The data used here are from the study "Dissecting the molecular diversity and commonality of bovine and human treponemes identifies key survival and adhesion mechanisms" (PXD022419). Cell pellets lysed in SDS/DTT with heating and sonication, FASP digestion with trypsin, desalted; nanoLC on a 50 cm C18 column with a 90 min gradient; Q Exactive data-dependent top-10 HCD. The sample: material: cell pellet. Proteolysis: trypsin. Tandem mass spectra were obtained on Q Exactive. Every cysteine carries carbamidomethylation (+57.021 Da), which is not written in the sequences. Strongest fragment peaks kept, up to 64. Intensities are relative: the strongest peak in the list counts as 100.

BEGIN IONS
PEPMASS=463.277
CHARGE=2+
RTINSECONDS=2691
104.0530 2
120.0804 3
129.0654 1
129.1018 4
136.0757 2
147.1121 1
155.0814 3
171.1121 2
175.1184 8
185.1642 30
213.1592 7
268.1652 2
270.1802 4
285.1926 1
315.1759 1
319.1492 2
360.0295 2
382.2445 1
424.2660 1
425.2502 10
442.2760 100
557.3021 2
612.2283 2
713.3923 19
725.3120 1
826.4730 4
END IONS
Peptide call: VLGVDPGIR (99%)
Chemical formula: C41H72N12O12
Explained intensity: 88%
Bond coverage: 6 of 8
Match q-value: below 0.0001
Measured neutral mass: 924.539 Da
Order not fixed by the main ion series: P6-I8
Fragment matches: {"y_1": 175.1184, "y_4": 442.2760, "y_5": 557.3021, "y_7": 713.3923, "y_8": 826.4730, "b_2": 213.1592, "b_3": 270.1802, "y_4-H2O": 424.2660, "y_4-NH3": 425.2502, "a_2": 185.1642, "PG internal": 155.0814, "LG internal": 171.1121, "PGI internal": 268.1652}